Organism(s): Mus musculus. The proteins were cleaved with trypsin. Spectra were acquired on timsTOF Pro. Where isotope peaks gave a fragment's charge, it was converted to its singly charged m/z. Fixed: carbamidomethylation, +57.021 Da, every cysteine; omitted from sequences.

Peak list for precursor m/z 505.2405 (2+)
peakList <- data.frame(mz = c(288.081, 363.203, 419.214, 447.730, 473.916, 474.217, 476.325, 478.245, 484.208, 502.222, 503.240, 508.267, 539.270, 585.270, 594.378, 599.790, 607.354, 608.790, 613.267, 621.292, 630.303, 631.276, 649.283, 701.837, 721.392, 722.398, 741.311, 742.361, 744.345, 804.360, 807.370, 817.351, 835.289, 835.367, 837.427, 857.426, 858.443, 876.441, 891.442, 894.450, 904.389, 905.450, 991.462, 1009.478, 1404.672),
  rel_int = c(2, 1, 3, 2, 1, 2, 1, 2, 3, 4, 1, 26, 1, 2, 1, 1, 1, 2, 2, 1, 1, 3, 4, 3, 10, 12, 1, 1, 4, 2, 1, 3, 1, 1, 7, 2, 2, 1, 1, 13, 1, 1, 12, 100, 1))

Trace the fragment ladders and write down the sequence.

With m/z 505.2405 and charge 2+, the precursor has a neutral mass of 1008.466 Da.

y series, reading in from the C-terminus, initial value water plus a proton (19.018):
y? 508.267: +489.249 = unidentified residues
y? 722.398: +214.131 = a mass that would fit L/I + T
y? 837.427: +115.029 = D
y? 894.450: +57.023 = G
Last y ion to whole peptide (MH+): 115.02 = D

Reading from the N-terminal end, the b series starts at a proton (1.007):
b? 288.081: +287.074 = unidentified residues
b? 502.222: +214.141 = a mass that would fit L/I + T
b? 649.283: +147.061 = F
b? 835.367: +186.084 = W
Between the last b ion and the whole peptide (MH+ - H2O): 156.10 = R

Reading, N- to C-terminus: DGD{214.141}FWR (unresolved stretches are given as masses).

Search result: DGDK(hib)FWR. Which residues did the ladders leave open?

K(hib) accounts for the 214.141 gap (calc. 214.132).
Peptide mass: 1008.466 Da (calculated).

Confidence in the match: 0.90
Ions assigned:
| m/z | ion |
|---|---|
| 288.081 | b3 |
| 419.214 | y5²⁺ |
| 447.730 | y6²⁺ |
| 474.217 | a4 |
| 484.208 | b4-H2O |
| 502.222 | b4 |
| 508.267 | y3 |
| 621.292 | a5 |
| 631.276 | b5-H2O |
| 649.283 | b5 |
| 722.398 | y4 |
| 807.370 | a6 |
| 817.351 | b6-H2O |
| 835.367 | b6 |
| 837.427 | y5 |
| 876.441 | y6-H2O |
| 894.450 | y6 |
| 1009.478 | parent |